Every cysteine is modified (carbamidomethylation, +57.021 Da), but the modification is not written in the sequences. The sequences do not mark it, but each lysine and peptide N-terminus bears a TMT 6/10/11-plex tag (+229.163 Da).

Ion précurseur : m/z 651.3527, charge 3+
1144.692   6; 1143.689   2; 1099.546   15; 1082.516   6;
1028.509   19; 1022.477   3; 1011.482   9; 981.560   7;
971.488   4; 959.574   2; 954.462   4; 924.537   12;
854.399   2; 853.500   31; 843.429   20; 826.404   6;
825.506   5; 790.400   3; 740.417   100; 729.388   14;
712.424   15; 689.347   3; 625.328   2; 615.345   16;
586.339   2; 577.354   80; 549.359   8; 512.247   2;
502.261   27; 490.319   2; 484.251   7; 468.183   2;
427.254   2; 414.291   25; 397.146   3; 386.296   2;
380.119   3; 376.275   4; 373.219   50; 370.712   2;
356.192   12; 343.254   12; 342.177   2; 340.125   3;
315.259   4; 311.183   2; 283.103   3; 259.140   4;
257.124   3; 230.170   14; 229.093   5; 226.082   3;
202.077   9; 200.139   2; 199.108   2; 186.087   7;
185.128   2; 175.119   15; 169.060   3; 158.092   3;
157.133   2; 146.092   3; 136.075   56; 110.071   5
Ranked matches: {"LAYYIAGQNNIEPTR": 0.99}
Mass error: -0.2 ppm; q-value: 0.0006; Precursor neutral mass: 1951.036 Da
Assigned peaks: 136.08 immonium Y, 157.13 internal IA-CO, 158.09 y1-NH3, 175.12 y1, 185.13 internal IA, 186.09 internal GQ, 199.11 internal PT, 229.09 internal NN, 230.17 intact tag, 257.12 internal AGQ, 259.14 y2-NH3, 315.26 a1, 342.18 internal NNI, 343.25 b1, 356.19 y3-NH3, 373.22 y3, 386.30 a2, 414.29 b2, 484.25 y4-H2O, 502.26 y4, 549.36 a3, 577.35 b3, 615.35 y5, 712.42 a4, 729.39 y6, 740.42 b4, 825.51 a5, 826.40 y7-NH3, 843.43 y7, 853.50 b5, 924.54 b6, 954.46 y8-NH3, 971.49 y8, 981.56 b7, 1011.48 y9-NH3, 1028.51 y9, 1082.52 y10-NH3, 1099.55 y10

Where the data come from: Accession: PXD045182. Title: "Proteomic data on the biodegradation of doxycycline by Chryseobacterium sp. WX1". Biological source: Chryseobacterium sp. P567. The sample: strain: WX1; material: cells; time: 24 h; medium: doxycycline degradation medium. The proteins had been digested by trypsin. Instrument: Orbitrap Exploris 480, HCD.